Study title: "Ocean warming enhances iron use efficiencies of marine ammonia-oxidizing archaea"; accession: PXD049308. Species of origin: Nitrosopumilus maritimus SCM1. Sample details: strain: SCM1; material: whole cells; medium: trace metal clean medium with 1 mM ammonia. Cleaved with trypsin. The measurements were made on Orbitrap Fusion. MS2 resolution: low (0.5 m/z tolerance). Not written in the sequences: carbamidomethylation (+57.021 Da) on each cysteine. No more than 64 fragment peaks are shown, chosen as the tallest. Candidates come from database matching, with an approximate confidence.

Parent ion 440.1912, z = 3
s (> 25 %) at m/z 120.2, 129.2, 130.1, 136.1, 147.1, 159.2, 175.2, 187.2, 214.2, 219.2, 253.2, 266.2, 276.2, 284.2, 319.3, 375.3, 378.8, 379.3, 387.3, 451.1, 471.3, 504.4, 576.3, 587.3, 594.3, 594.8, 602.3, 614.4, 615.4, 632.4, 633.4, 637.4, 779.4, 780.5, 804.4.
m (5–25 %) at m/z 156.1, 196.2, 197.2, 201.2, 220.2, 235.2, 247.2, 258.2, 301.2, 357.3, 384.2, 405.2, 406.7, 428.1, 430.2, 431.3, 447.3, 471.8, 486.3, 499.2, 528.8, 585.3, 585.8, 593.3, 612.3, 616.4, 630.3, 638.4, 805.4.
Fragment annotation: y1 +K at 147.1 | y2 +H at 284.2 | y3 +Y at 447.3 | y4 +E at 576.3 | y6 +DI at 804.4 | y7++ +H at 471.3 | y8++ +D at 528.8 | y9++ +M at 594.3 | b4++ at 258.2 | b5 +D at 630.3 | y1-H2O at 129.2 | y2-H2O at 266.2 | y3-NH3 at 430.2 | a2 at 235.2 | immonium Y at 136.1 | y6 13C at 805.4
First choice: MMDHDIEYHK
Confidence in the match: 99%
Mods: none; Calculated monoisotopic mass: 1317.5482 Da; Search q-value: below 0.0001; Taxon: Nitrosopumilus maritimus; Stretches of unproven order: none